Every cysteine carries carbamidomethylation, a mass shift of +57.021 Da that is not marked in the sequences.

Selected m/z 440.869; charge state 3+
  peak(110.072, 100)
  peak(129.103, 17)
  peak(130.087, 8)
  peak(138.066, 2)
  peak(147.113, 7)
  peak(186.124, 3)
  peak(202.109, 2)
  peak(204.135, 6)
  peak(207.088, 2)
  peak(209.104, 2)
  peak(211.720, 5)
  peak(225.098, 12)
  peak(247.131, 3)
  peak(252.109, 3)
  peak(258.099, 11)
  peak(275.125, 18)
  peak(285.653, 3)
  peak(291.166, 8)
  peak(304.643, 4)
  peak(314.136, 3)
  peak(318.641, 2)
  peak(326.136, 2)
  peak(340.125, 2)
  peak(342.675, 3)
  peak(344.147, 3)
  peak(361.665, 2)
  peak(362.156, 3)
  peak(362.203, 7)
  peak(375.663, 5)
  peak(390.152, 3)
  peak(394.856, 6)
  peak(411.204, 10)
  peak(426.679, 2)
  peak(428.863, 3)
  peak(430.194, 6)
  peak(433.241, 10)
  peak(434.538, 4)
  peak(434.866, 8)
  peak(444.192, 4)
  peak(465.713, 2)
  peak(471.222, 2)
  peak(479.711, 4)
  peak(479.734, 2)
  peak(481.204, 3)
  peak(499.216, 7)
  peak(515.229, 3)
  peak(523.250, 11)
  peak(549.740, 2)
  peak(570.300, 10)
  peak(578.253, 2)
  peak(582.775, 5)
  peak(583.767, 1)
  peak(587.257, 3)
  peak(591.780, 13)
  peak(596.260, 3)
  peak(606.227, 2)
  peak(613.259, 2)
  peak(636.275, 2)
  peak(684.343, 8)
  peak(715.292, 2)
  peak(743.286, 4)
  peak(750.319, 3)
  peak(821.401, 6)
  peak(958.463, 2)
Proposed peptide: HHSHHNHAASGK selected as M+1
Conf.: highly likely
Formula: C54H78N24O16
Explained intensity: 85%
Bond coverage: 11 of 11
Source protein: Zinc transporter ZIP6 (SLC39A6, Q13433)
Protein's organism: Homo sapiens
Precursor neutral mass: 1319.585 Da (M+1 peak)
Residues the ladder does not order: none
Matched peaks:
ion	m/z
imm. H	110.072
b2	275.125
y1-H2O	129.103
y11++	591.780
int(HS)	225.098
y10++	523.250
y5	433.241
y6	570.300
y8++	411.204
y3	291.166
y1-NH3	130.087
precursor-NH3+++	434.866
y7	684.343
y4	362.203
y1	147.113
b4	499.216
y11+++	394.856
y2	204.135
y8	821.401
y11-H2O++	582.775
b6++	375.663
b7++	444.192
precursor-H2O+++	434.538
b8++	479.711
a2	247.131
b3	362.156
b11++	587.257
b6	750.319
y6++	285.653
y7++	342.675
b4-H2O	481.204
int(HN)	252.109
y2-H2O	186.124
b3-H2O	344.147
b9++	515.229
b2++	138.066
y9-NH3++	471.222
b10-H2O++	549.740
b5	636.275
y9++	479.734
b11-H2O++	578.253
y9	958.463
b5++	318.641
int(HA)	209.104
int(HS-H2O)	207.088

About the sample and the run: Organism: Homo sapiens. U2OS cells expressing lysine-deficient SUMO (K0-SUMO); SUMO-conjugated proteins purified, digested with Lys-C, SUMO-modified peptides enriched, measured unfractionated and in fractions F0-F6 on a Q Exactive HF. These are HCD spectra.